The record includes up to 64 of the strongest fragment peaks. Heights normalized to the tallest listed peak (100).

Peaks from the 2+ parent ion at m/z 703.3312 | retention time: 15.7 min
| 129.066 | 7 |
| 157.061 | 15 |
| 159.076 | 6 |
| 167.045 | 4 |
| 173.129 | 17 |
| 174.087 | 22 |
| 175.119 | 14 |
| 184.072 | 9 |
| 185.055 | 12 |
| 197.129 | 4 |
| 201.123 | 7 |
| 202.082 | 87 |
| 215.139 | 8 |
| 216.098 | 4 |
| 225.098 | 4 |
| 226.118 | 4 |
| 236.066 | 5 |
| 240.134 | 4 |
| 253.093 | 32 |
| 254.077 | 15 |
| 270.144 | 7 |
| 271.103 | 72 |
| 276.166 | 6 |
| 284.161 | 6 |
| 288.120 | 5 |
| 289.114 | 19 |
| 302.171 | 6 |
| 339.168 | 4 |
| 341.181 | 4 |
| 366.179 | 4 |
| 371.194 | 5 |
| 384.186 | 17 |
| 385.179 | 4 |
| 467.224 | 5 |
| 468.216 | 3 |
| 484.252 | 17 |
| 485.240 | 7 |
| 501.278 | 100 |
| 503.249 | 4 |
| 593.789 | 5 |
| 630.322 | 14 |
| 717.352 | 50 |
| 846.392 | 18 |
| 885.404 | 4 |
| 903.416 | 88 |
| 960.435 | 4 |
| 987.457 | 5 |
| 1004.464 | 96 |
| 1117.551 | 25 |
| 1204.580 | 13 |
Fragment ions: y(4) = 501.278, y(9) = 1004.464, y(8) = 903.416, b(2) = 202.082, b(3)-18 = 271.103, y(6) = 717.352, y(10) = 1117.551, a(2) = 174.087, b(3) = 289.114, y(7) = 846.392, b(4)-18 = 384.186, y(4)-17 = 484.252, SL-28 internal = 173.129, y(1) = 175.119, y(5) = 630.322, y(11) = 1204.580, b(2)-17 = 185.055, b(2)-18 = 184.072, LT internal = 215.139, SL internal = 201.123, b(5)-18 = 485.240, SLT internal = 302.171, y(2) = 276.166, SLT-18 internal = 284.161, TG internal = 159.076, TGE internal = 288.120, y(11)-18^2+ = 593.789, PQ internal = 226.118, y(8)-18 = 885.404, b(5) = 503.249, LT-18 internal = 197.129
Best match: NSSLTGESEPQTR (99%)
Mods: none | Theoretical neutral mass: 1404.6481 Da | Precursor mass error: -0.2 ppm | Cleavages seen: 10 of 12 | Measured neutral mass: 1404.648 Da | Termini: one end was not made by the enzyme | Order not shown by the fragments: N1-S2, P10-Q11

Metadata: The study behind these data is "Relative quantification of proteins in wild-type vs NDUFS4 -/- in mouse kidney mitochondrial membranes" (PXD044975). organism=Mus musculus. The sample: material: kidney mitochondrial membranes; genotype: wild type; health: healthy; time: age 4-5 weeks. enzyme=trypsin. Tandem mass spectra were obtained on Q Exactive HF by means of HCD fragmentation.